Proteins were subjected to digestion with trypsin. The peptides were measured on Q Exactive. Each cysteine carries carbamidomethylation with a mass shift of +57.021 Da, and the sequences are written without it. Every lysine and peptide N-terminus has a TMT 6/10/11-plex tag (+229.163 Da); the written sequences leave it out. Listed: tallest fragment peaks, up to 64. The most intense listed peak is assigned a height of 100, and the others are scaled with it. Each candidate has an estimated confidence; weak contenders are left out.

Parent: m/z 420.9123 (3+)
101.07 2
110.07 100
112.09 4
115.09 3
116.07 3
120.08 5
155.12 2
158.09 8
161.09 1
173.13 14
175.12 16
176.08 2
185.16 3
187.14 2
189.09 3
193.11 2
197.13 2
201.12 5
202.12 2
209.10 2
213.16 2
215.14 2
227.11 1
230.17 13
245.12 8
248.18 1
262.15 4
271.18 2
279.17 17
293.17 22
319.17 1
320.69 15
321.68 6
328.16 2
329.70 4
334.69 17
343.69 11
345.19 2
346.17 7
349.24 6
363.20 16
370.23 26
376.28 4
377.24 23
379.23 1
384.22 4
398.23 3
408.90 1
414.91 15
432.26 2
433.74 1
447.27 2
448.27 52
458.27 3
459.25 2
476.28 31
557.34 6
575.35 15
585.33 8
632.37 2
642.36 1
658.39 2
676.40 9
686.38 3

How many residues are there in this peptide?
Peptide length = 9 residues.

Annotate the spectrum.
175.12: y1 +R, 262.15: y2 +S, 363.20: y3 +T, 476.28: y4 +I, 575.35: y5 +V, 676.40: y6 +T, 377.24: b1 +F, 448.27: b2 +A, 585.33: b3 +H, 293.17: b3²⁺, 686.38: b4 +T, 343.69: b4²⁺, 158.09: y1-NH3, 245.12: y2-NH3, 345.19: y3-H2O, 346.17: y3-NH3, 458.27: y4-H2O, 459.25: y4-NH3, 279.17: y5-H2O²⁺, 658.39: y6-H2O, 329.70: y6-H2O²⁺, 398.23: y7-H2O²⁺, 433.74: y8-H2O²⁺, 334.69: b4-H2O²⁺, 384.22: b5-H2O²⁺, 349.24: a1, 557.34: a3, 414.91: precursor-H2O³⁺, 161.09: int. TS-CO, 173.13: int. TV-CO, 185.16: int. VI-CO, 187.14: int. IT-CO, 189.09: int. TS, 197.13: int. IT-H2O, 201.12: int. TV, 209.10: int. AH, 213.16: int. VI, 215.14: int. IT, 110.07: imm H, 112.09: imm R-NH3, 120.08: imm F, 230.17: tag ion

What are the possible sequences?
FAHTVITSR (confidence 99%)

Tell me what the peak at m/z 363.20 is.
The peak at m/z 363.20 is the ion y3, which here means the last 3 residues (TSR), charge 1+.

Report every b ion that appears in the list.
b1, b2, b3 and b4.

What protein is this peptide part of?
Inter-alpha-trypsin inhibitor heavy chain H4 (ITIH4, Q3T052), residues 49 to 57.